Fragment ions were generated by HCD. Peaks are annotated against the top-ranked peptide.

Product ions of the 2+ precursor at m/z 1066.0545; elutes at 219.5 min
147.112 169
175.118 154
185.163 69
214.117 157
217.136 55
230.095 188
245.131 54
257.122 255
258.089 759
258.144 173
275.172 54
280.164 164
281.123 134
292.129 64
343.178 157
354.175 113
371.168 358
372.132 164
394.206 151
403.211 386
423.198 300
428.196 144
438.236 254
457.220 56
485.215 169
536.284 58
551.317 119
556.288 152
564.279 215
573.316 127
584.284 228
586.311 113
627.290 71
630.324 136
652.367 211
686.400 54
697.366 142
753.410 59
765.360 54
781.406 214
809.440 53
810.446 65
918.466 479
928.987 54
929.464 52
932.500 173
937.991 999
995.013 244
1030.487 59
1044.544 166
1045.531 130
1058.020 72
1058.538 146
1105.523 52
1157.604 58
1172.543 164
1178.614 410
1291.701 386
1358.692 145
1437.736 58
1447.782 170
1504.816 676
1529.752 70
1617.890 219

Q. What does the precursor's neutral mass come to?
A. Neutral mass: 2130.094 Da; formula: (m/z − 1.00728) × 2.

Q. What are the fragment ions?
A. 147.112 is y1; 214.117 is int GGV; 230.095 is int PC[+57.0215]-CO; 257.122 is b2; 258.089 is int PC[+57.0215]; 258.144 is y2-NH3; 275.172 is y2; 292.129 is int YQ; 354.175 is b3; 372.132 is int NPC[+57.0215]; 428.196 is int PC[+57.0215]IG; 438.236 is y3; 485.215 is int NPC[+57.0215]I; 551.317 is y4; 584.284 is int PC[+57.0215]IGGV; 627.290 is b5; 652.367 is y5; 781.406 is y6; 809.440 is y14++; 918.466 is y7; 929.464 is y16-NH3++; 937.991 is y16++; 995.013 is y17++; 1178.614 is y9; 1291.701 is y10; 1447.782 is y12; 1504.816 is y13; 1617.890 is y14

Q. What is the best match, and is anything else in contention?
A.
* [+43.0058]-VNPC[+57.0215]IGGVILFHETLYQK (99%)

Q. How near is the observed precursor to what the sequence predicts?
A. The expected m/z is 1066.0539, making the error +0.6 ppm.